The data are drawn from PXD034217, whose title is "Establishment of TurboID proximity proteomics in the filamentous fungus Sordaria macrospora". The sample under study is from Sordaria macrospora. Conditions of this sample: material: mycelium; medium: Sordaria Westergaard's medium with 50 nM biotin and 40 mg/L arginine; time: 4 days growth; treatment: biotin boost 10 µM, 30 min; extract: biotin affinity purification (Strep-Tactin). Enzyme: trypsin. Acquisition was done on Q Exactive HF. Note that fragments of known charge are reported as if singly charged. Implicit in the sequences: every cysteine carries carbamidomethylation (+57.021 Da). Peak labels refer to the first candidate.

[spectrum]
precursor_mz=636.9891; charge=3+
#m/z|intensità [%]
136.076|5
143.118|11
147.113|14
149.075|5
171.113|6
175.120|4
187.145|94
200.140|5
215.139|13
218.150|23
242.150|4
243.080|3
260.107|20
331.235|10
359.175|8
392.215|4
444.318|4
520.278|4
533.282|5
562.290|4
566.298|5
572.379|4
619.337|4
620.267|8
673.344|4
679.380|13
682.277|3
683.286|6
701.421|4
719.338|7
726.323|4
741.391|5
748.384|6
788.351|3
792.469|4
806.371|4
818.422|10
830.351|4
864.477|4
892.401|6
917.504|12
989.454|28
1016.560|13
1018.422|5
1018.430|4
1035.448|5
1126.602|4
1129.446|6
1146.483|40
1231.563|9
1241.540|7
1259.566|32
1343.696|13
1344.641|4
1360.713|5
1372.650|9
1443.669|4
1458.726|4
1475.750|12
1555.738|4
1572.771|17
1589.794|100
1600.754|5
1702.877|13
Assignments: [(147.113, "y1 +K"), (218.150, "y2 +A"), (562.290, "y6"), (892.401, "y9 +SDQ"), (989.454, "y10 +P"), (1343.696, "y13 +LLQ"), (566.298, "b5"), (679.380, "b6 +L"), (792.469, "b7 +L"), (200.140, "y2-H2O"), (788.351, "y8-NH3")]
Assignment: VLHSELLQPSDQSAEGAK [likely]